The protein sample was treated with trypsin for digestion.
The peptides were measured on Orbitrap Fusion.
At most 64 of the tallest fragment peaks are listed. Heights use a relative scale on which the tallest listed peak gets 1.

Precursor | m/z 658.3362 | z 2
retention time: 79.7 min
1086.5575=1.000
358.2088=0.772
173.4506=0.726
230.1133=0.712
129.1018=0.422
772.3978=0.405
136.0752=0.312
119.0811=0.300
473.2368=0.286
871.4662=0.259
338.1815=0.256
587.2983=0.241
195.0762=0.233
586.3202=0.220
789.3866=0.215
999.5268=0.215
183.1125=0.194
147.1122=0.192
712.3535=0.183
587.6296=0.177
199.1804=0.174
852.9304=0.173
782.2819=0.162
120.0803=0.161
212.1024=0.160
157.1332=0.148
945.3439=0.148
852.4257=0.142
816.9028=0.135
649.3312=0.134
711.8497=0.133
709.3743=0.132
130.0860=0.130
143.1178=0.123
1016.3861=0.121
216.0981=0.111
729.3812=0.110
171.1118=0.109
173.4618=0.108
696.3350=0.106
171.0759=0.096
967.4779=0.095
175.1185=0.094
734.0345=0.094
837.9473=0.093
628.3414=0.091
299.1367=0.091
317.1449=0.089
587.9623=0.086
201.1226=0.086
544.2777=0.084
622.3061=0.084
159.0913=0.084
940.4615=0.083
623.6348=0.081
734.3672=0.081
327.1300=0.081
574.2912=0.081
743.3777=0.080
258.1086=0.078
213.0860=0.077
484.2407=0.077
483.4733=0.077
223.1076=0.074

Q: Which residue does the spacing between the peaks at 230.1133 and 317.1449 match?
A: Observed 87.0316, residue mass 87.0320, matched to serine (S).

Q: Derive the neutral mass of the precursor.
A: 1314.658 Da. Working: subtract the proton mass 1.00728 from the m/z, then multiply by 2.

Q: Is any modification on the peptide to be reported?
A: No, none to report.

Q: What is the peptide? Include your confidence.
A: TQSGAVWLDPNK
P(correct): 99%
Competing matches: none

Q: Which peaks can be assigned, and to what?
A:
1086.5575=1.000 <y10>
358.2088=0.772 <y3>
173.4506=0.726 <unassigned>
230.1133=0.712 <b2>
129.1018=0.422 <y1-18>
772.3978=0.405 <y6>
136.0752=0.312 <unassigned>
119.0811=0.300 <unassigned>
473.2368=0.286 <y4>
871.4662=0.259 <y7>
338.1815=0.256 <unassigned>
587.2983=0.241 <unassigned>
195.0762=0.233 <unassigned>
586.3202=0.220 <y5>
789.3866=0.215 <unassigned>
999.5268=0.215 <y9>
183.1125=0.194 <unassigned>
147.1122=0.192 <y1>
712.3535=0.183 <unassigned>
587.6296=0.177 <unassigned>
199.1804=0.174 <unassigned>
852.9304=0.173 <unassigned>
782.2819=0.162 <unassigned>
120.0803=0.161 <unassigned>
212.1024=0.160 <b2-18>
157.1332=0.148 <unassigned>
945.3439=0.148 <unassigned>
852.4257=0.142 <unassigned>
816.9028=0.135 <unassigned>
649.3312=0.134 <precursor-18^2>
711.8497=0.133 <unassigned>
709.3743=0.132 <unassigned>
130.0860=0.130 <y1-17>
143.1178=0.123 <internal AV-28>
1016.3861=0.121 <unassigned>
216.0981=0.111 <internal QS>
729.3812=0.110 <unassigned>
171.1118=0.109 <internal AV>
173.4618=0.108 <unassigned>
696.3350=0.106 <unassigned>
171.0759=0.096 <unassigned>
967.4779=0.095 <unassigned>
175.1185=0.094 <unassigned>
734.0345=0.094 <unassigned>
837.9473=0.093 <unassigned>
628.3414=0.091 <unassigned>
299.1367=0.091 <b3-18>
317.1449=0.089 <b3>
587.9623=0.086 <unassigned>
201.1226=0.086 <unassigned>
544.2777=0.084 <b6>
622.3061=0.084 <unassigned>
159.0913=0.084 <imm W>
940.4615=0.083 <unassigned>
623.6348=0.081 <unassigned>
734.3672=0.081 <unassigned>
327.1300=0.081 <internal DPN>
574.2912=0.081 <unassigned>
743.3777=0.080 <unassigned>
258.1086=0.078 <unassigned>
213.0860=0.077 <b2-17>
484.2407=0.077 <unassigned>
483.4733=0.077 <unassigned>
223.1076=0.074 <unassigned>

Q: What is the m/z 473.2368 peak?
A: The signal at m/z 473.2368 is annotated y4: the last 4 residues (DPNK), charge 1+.

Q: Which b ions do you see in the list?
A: b2, b3 and b6.

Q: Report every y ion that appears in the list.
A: y1, y3, y4, y5, y6, y7, y9 and y10.